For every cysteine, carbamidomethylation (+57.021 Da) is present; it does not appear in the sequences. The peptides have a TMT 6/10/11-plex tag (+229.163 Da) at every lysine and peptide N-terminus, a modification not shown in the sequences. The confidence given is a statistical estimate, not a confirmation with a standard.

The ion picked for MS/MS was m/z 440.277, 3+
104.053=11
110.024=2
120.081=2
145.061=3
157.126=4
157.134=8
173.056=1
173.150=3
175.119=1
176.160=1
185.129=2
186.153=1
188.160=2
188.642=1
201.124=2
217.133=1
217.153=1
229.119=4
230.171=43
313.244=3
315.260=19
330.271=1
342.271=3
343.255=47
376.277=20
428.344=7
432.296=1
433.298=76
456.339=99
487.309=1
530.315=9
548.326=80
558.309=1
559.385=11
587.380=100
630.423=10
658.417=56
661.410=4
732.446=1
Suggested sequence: ILMAIN(+0.98)GK (almost certain)
Modified residues: deamidation on N6
Intensity explained: 96%
Cleavages seen: 7 of 7
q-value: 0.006
Species: Homo sapiens
Observed mass: 1317.809 Da
Annotation:
376.277 y1
188.642 y1 2+
433.298 y2
217.153 y2 2+
548.326 y3
661.410 y4
732.446 y5
343.255 b1
456.339 b2
587.380 b3
658.417 b4
530.315 y3-H2O
315.260 a1
428.344 a2
559.385 a3
630.423 a4
145.061 N(+0.98)G-CO internal
157.134 AI-CO internal
173.056 N(+0.98)G internal
185.129 AI internal
201.124 IN(+0.98)-CO internal
229.119 IN(+0.98) internal
104.053 immonium M
230.171 whole tag

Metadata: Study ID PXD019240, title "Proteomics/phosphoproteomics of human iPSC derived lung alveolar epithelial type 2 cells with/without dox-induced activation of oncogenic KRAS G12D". Derived from Homo sapiens. The sample: strain: iPSC line with NKX2-1 GFP and SFTPC tdTomato reporters; material: iPSC-derived alveolar epithelial type 2 cells; genotype: doxycycline-inducible KRAS G12D in AAVS1; extract: whole proteome; tmt mix: doxycycline vs vehicle. Digestion protease: trypsin. The instrument used was Q Exactive HF-X. Where isotope peaks gave a fragment's charge, it was converted to its singly charged m/z.